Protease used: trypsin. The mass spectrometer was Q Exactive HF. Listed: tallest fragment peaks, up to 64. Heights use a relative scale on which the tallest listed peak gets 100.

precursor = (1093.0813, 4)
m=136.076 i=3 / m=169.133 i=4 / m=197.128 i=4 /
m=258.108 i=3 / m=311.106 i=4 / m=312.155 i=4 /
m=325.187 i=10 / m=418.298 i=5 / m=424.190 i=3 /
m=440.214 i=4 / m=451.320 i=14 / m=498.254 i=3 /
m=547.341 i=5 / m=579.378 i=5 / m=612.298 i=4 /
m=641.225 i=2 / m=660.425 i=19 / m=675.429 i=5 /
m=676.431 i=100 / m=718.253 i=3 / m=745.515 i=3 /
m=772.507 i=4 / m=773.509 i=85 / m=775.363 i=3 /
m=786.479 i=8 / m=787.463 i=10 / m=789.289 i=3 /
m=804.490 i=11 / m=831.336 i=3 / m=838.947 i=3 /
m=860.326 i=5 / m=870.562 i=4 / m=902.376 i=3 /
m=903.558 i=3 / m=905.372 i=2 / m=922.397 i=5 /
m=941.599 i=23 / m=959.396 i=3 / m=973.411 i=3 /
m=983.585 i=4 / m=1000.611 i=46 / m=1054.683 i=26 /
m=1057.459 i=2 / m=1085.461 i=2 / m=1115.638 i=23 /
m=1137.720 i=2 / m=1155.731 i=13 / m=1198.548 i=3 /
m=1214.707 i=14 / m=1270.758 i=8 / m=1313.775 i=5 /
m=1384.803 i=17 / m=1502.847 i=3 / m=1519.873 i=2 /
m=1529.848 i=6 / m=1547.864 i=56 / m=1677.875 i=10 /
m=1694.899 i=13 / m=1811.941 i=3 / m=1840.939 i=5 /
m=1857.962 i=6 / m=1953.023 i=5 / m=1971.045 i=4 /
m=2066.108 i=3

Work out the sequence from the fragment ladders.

From precursor m/z 1093.0813 and charge 4+, the neutral mass comes to 4368.296 Da.

y series, C-terminal end first, starting from the mass of water plus a proton (19.018):
y1 451.320: +432.302 = K(+304.21)
y2 579.378: +128.058 = Q
y3 676.431: +97.053 = P
y4 804.490: +128.059 = Q
y5 903.558: +99.068 = V
y6 1000.611: +97.053 = P
y7 1115.638: +115.027 = D
y8 1214.707: +99.069 = V
y9 1313.775: +99.068 = V
Intact peptide (MH+) less the final y ion: 3055.53 = a gap, left open

b ions, from the N-terminus, starting at a proton (1.007):
b1 418.298: +417.291 = L/I with the terminal +304.21
b2 547.341: +129.043 = E
b3 660.425: +113.084 = L/I
b4 773.509: +113.084 = L/I
b5 870.562: +97.053 = P
b6 941.599: +71.037 = A
b7 1054.683: +113.084 = L/I
b8 1155.731: +101.048 = T
b9 1270.758: +115.027 = D
b10 1384.803: +114.045 = N
b11 1547.864: +163.061 = Y
b12 1694.899: +147.035 = M(+15.99)
b13 1857.962: +163.063 = Y
b14 1971.045: +113.083 = L/I

Across the two ladders, b 1971.045 to the complement of y 1313.775: 1085.49 = a gap, left open

Sequence with mass gaps: [+304.2071]-LELLPALTDNYM[+15.9949]YL<1085.49>VVDPVQPQK[+304.2071]. Read L as L or I.

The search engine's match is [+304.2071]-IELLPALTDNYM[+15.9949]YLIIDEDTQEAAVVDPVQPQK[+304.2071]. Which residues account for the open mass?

1085.49 Da is IIDEDTQEAA, whose residues add up to 1085.488.
The whole peptide comes to 4368.295 Da, against 4368.296 measured.

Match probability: 0.99
Labelled peaks: 451.320 y1, 579.378 y2, 676.431 y3, 804.490 y4, 903.558 y5, 1000.611 y6, 1115.638 y7, 1214.707 y8, 1313.775 y9, 418.298 b1, 547.341 b2, 660.425 b3, 773.509 b4, 870.562 b5, 941.599 b6, 1054.683 b7, 1155.731 b8, 1270.758 b9, 1384.803 b10, 1547.864 b11, 1694.899 b12, 1857.962 b13, 1971.045 b14, 786.479 y4-H2O, 787.463 y4-NH3, 983.585 y6-NH3, 1137.720 b8-H2O, 1529.848 b11-H2O, 1677.875 b12-NH3, 1840.939 b13-NH3, 1953.023 b14-H2O, 2066.108 b15-H2O, 745.515 a4, 1519.873 a11, 169.133 PV-CO internal, 197.128 PV internal, 258.108 QE internal, 311.106 YM[+15.9949] internal, 312.155 VDP internal, 325.187 PVQ internal, 424.190 M[+15.9949]YL internal, 440.214 DPVQ internal, 498.254 PALTD internal, 612.298 PALTDN internal, 136.076 Imm-Y